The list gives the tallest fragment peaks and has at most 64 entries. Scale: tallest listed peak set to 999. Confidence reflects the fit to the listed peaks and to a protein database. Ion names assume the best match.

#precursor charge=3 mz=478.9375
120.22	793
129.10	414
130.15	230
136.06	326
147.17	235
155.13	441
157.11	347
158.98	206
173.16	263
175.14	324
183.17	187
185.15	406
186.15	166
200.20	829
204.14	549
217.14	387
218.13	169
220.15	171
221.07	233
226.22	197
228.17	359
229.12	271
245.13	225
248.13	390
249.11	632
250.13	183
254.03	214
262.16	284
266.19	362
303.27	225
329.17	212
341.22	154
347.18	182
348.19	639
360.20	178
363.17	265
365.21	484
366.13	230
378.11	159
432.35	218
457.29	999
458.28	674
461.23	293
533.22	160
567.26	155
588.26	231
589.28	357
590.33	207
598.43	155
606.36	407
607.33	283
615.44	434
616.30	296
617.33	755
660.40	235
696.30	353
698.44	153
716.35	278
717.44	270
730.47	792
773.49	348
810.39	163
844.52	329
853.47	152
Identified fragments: 147.17 [y1] | 204.14 [y2] | 303.27 [y3] | 360.20 [y4] | 457.29 [y5] | 615.44 [y7] | 716.35 [y8] | 266.19 [b2] | 365.21 [b3] | 183.17 [b3 2+] | 606.36 [b5] | 129.10 [y1-H2O] | 698.44 [y8-H2O] | 248.13 [b2-H2O] | 347.18 [b3-H2O] | 348.19 [b3-NH3] | 461.23 [b4-NH3]
Peptide matches:
1. QHVLQLTGTPGVGK	confident
Modified residues: none
Chemical formula: C63H107N19O19
Calculated monoisotopic mass: 1433.7991 Da
Precursor error: -5.8 ppm
Explained intensity: 30%
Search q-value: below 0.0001
Observed mass: 1433.791 Da
Order not shown by the fragments: Q1-H2, L4-Q5, G8-T9

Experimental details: The specimen is from Prymnesium parvum. Experimental condition: strain: 12B1; material: lyophilized cell pellet; extract: tryptic peptides (urea/SDS lysate). The peptides come from proteins digested with trypsin. Recorded with HCD fragmentation (instrument: Orbitrap Fusion). The fragment scans are low resolution (about ±0.5 m/z).